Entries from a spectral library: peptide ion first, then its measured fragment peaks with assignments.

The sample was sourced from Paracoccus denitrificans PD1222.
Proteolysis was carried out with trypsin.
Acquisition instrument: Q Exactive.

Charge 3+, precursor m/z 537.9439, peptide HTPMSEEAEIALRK
117.103: 32
120.081: 33
127.087: 16
129.103: 20 "y1-H2O"
136.076: 18
143.118: 37
147.113: 20 "y1"
153.103: 18
155.082: 17
166.098: 20
167.056: 27
171.113: 41
173.092: 18
173.129: 37
175.119: 49
183.078: 21
191.118: 25
195.089: 35
199.181: 30
201.087: 15
201.106: 26
201.124: 24
211.119: 17 "a2"
212.103: 16
215.139: 16
217.082: 21
229.101: 16
232.112: 15
239.114: 100 "b2"
243.079: 25
246.127: 16
260.107: 84
299.062: 70
300.714: 18 "y5++"
301.059: 30
347.206: 19
359.240: 22
416.038: 20
416.305: 26 "y3"
417.035: 18
472.325: 15
487.335: 90 "y4"
533.271: 34
600.419: 70 "y5"
632.338: 30
665.272: 23 "b6-H2O"
674.347: 18
676.271: 16
683.281: 32 "b6"
687.363: 33 "y12++"
703.374: 90
729.464: 52 "y6"
794.315: 26 "b7-H2O"
800.501: 43 "y7"
812.331: 33 "b7"
813.330: 55
816.459: 86
847.407: 18
883.367: 21 "b8"
892.451: 15
929.542: 28 "y8"
997.394: 31
1012.406: 20 "b9"
1145.613: 29 "y10"
Confidence: 99%